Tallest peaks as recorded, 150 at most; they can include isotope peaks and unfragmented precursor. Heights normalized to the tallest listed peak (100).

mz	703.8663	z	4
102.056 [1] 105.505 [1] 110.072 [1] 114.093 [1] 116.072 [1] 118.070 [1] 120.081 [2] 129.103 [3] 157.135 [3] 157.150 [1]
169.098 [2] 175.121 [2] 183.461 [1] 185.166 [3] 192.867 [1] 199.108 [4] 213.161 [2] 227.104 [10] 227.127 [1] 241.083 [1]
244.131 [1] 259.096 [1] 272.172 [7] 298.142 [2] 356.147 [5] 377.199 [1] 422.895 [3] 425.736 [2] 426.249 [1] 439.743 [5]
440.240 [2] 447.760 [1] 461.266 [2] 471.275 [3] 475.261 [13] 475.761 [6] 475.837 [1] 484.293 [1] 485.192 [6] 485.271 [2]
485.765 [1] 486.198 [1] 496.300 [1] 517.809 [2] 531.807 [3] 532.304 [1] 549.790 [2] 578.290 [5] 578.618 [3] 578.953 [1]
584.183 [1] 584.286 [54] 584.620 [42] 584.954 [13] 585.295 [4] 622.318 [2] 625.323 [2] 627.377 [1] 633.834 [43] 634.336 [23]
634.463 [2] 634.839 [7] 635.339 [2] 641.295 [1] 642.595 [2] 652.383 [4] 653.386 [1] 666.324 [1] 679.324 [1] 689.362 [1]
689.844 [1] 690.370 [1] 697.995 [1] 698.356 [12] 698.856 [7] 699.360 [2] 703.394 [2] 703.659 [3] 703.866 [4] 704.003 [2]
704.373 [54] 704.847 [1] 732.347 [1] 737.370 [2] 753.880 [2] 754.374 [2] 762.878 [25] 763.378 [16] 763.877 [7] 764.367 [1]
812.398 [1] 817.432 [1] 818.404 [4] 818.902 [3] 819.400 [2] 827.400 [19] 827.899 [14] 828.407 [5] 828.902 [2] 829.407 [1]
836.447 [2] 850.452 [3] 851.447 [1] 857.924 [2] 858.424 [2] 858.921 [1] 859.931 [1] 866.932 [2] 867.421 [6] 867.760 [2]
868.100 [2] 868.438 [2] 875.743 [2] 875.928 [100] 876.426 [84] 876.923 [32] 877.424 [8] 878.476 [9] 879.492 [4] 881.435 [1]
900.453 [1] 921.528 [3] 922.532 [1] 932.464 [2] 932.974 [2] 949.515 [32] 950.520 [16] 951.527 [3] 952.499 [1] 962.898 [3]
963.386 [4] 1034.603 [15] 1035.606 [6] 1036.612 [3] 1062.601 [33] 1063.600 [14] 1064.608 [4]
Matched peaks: 175.12 [y1], 471.28 [y5], 627.38 [y6], 485.27 [y10++], 549.79 [y11++], 633.83 [y13++], 422.90 [y13+++], 698.36 [y14++], 762.88 [y15++], 827.40 [y16++], 875.93 [y17++], 584.29 [y17+++], 932.46 [y18++], 867.42 [y25+++], 900.45 [y26+++], 213.16 [b2], 484.29 [b4], 652.38 [b6], 878.48 [b8], 439.74 [b8++], 949.52 [b9], 475.26 [b9++], 1062.60 [b10], 531.81 [b10++], 952.50 [y10-NH3], 625.32 [y13-NH3++], 689.36 [y14-H2O++], 689.84 [y14-NH3++], 753.88 [y15-H2O++], 818.40 [y16-H2O++], 866.93 [y17-H2O++], 185.17 [a2], 921.53 [a9], 1034.60 [a10], 703.87 [precursor++++], 169.10 [int PA], 199.11 [int PE-CO], 227.10 [int PE], 241.08 [int EE-H2O], 259.10 [int EE], 298.14 [int APE], 356.15 [int PEE], 485.19 [int PEEE], 102.06 [immonium E], 475.76 [b9++ 13C], 486.20 [int PEEE 13C], 532.30 [b10++ 13C], 584.62 [y17+++ 13C], 584.95 [y17+++ 13C2], 634.34 [y13++ 13C], 634.84 [y13++ 13C2], 635.34 [y13++ 13C3], 653.39 [b6 13C], 698.86 [y14++ 13C], 699.36 [y14++ 13C2], 763.38 [y15++ 13C], 763.88 [y15++ 13C2], 818.90 [y16-H2O++ 13C], 819.40 [y16-H2O++ 13C2], 827.90 [y16++ 13C], 828.41 [y16++ 13C2], 828.90 [y16++ 13C3], 867.76 [y25+++ 13C], 868.10 [y25+++ 13C2], 868.44 [y25+++ 13C3], 876.43 [y17++ 13C], 876.92 [y17++ 13C2], 877.42 [y17++ 13C3], 922.53 [a9 13C], 932.97 [y18++ 13C], 950.52 [b9 13C], 951.53 [b9 13C2], 1035.61 [a10 13C], 1036.61 [a10 13C2], 1063.60 [b10 13C], 1064.61 [b10 13C2]
Assignment: LVDRPAPEALPEEEPAEAAAERPAGAR [99%]
Formula: C120H194N36O42 | Precursor neutral mass: 2811.436 Da | Order not fixed by the main ion series: D3-R4, P5-A6, P7-E8, P15-A16, A18-E21, P23-A26

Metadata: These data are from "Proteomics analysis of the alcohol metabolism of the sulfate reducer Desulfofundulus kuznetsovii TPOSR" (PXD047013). Organism: Desulfofundulus sp. TPOSR. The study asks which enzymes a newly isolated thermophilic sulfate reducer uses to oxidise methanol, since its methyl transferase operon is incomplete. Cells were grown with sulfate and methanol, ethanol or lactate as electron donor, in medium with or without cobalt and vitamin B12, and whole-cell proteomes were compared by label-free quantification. Conditions of this sample: strain: TPOSR (DSM 110707); genome: GCF_011393055.1; material: cells; treatment: methanol (20 mM) as electron donor; time: mid-exponential phase. Digestion enzyme: trypsin. Instrument = Orbitrap Exploris 480; fragmentation = HCD.